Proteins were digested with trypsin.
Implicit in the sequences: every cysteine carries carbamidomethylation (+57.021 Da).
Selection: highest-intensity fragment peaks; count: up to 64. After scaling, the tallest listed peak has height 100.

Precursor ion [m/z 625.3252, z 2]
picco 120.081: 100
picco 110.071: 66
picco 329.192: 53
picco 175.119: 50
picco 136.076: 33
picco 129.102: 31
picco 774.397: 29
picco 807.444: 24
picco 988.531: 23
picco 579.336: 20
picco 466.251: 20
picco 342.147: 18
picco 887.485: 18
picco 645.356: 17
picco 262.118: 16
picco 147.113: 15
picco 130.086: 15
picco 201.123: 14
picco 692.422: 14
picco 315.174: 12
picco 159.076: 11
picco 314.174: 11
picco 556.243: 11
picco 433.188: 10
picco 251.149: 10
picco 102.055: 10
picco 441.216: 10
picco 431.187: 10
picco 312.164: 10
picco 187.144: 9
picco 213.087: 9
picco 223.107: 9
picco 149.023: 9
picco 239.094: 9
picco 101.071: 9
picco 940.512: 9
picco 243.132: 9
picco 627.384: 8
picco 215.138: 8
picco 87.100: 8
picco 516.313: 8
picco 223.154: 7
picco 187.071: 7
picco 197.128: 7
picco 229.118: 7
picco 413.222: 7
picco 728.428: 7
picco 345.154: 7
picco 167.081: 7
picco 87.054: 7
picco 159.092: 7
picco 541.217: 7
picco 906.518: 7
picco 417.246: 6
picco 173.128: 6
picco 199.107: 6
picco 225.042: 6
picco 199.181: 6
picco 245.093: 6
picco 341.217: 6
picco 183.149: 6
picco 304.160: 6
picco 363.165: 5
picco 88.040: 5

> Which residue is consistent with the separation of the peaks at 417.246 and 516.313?
With a residue mass of 99.068, valine (V) matches the gap of 99.067.

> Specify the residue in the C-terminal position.
It is arginine (R).

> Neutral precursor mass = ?
Computed: 1248.636 Da. Method: (m/z − 1.00728) × 2.

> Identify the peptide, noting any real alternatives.
FNTLEEVIER - 99%

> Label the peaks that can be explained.
N immonium = 87.054; E immonium = 102.055; F immonium = 120.081; y1 = 175.119; b2-NH3 = 245.093; b2 = 262.118; y2 = 304.160; y5-H2O²⁺ = 314.174; b3-H2O = 345.154; b3 = 363.165; y3 = 417.246; y4 = 516.313; y5 = 645.356; y6 = 774.397; y7 = 887.485; y8 = 988.531

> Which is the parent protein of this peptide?
Aldehyde dehydrogenase,putative (G4LWI3), residues 401 to 410 (not unique: other genes encoding it, 2).

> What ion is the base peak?
You are looking at F immonium at m/z 120.081, which corresponds to the immonium ion of phenylalanine.

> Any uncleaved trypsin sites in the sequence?
Zero missed sites.

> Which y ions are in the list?
y1, y2, y3, y4, y5, y6, y7 and y8.